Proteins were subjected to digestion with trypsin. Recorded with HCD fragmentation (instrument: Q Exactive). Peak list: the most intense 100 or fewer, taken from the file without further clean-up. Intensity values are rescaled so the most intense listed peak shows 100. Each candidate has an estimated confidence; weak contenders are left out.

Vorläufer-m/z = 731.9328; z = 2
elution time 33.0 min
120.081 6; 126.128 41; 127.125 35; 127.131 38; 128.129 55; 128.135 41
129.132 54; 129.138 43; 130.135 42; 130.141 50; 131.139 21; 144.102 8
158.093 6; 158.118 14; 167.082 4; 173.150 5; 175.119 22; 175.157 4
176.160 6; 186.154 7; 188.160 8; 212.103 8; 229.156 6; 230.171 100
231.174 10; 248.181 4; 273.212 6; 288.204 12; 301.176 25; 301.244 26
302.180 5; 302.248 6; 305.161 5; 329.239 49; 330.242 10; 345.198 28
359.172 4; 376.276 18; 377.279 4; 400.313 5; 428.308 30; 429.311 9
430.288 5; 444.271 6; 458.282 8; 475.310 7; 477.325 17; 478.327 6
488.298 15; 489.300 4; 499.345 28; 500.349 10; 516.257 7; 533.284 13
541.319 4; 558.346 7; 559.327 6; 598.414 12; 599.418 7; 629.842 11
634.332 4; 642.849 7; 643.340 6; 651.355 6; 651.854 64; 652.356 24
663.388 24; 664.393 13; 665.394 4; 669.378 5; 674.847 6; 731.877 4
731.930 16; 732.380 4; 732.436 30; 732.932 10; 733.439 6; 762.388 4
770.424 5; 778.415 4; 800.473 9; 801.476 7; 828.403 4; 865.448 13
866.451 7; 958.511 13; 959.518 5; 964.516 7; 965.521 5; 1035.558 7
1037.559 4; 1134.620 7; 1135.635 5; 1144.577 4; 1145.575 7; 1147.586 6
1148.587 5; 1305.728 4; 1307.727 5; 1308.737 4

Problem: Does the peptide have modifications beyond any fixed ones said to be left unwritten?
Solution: Yes. What should be reported: a TMT 6/10/11-plex tag on the N-terminus and a TMT 6/10/11-plex tag on K10.

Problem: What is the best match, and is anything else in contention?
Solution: [TMT6plex]-VVAVSDGETK[TMT6plex] (prob. 99%)

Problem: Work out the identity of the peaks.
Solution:
126.128: reporter
127.125: reporter
127.131: reporter
128.129: reporter
128.135: reporter
129.132: reporter
129.138: reporter
130.135: reporter
130.141: reporter
131.139: reporter
230.171: intact tag
231.174: intact tag iso1
301.244: a1
302.248: a1 iso1
329.239: b1
330.242: b1 iso1
376.276: y1
377.279: y1 iso1
400.313: a2
428.308: b2
429.311: b2 iso1
477.325: y2
478.327: y2 iso1
499.345: b3
500.349: b3 iso1
598.414: b4
599.418: b4 iso1
663.388: y4
664.393: y4 iso1
665.394: y4 iso2
731.930: precursor^2+
778.415: y5
800.473: b6
801.476: b6 iso1
865.448: y6
866.451: y6 iso1
964.516: y7
965.521: y7 iso1
1035.558: y8
1134.620: y9

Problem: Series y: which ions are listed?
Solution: y1, y2, y4, y5, y6, y7, y8 and y9.

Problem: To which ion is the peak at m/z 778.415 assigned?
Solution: The ion y5 gives the peak at m/z 778.415; it corresponds to the last 5 residues (DGETK), charge 1+.